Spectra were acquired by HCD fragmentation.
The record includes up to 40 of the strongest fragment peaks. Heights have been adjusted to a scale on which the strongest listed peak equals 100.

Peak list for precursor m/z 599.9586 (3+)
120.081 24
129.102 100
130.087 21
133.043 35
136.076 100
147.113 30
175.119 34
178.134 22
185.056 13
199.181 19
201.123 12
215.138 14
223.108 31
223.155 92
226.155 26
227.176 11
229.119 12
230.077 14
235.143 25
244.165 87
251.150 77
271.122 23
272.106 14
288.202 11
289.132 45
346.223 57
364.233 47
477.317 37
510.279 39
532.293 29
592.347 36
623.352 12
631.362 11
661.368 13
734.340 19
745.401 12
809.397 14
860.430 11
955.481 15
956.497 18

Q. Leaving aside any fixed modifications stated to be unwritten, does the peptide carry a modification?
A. Yes. Modification(s): carbamidomethylation on C6 and carbamidomethylation on C12.

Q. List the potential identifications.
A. {"HILLDC(+57.02)GEDNVC(+57.02)KPK": "99%"}

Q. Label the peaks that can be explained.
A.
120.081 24 n/a
129.102 100 y1-H2O
130.087 21 y1-NH3
133.043 35 imm(C(cam))
136.076 100 n/a
147.113 30 y1
175.119 34 n/a
178.134 22 n/a
185.056 13 n/a
199.181 19 IL-CO internal
201.123 12 LD-CO internal
215.138 14 n/a
223.108 31 n/a
223.155 92 a2
226.155 26 y2-H2O
227.176 11 IL internal
229.119 12 LD internal
230.077 14 DN internal
235.143 25 n/a
244.165 87 y2
251.150 77 b2
271.122 23 n/a
272.106 14 n/a
288.202 11 n/a
289.132 45 C(+57.02)K internal
346.223 57 b3-H2O
364.233 47 b3
477.317 37 b4
510.279 39 n/a
532.293 29 y4
592.347 36 b5
623.352 12 n/a
631.362 11 y5
661.368 13 n/a
734.340 19 n/a
745.401 12 y6
809.397 14 b7
860.430 11 y7
955.481 15 n/a
956.497 18 n/a

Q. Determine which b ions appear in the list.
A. b2, b3, b4, b5 and b7.

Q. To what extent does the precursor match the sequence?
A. Theoretical m/z 599.9589; mass error -0.5 ppm.

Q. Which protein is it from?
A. Integrin alpha-V (ITGAV, P06756), residues 621 to 635.

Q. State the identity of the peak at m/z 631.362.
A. The signal at m/z 631.362 is annotated y5: the last 5 residues (VCKPK), charge 1+.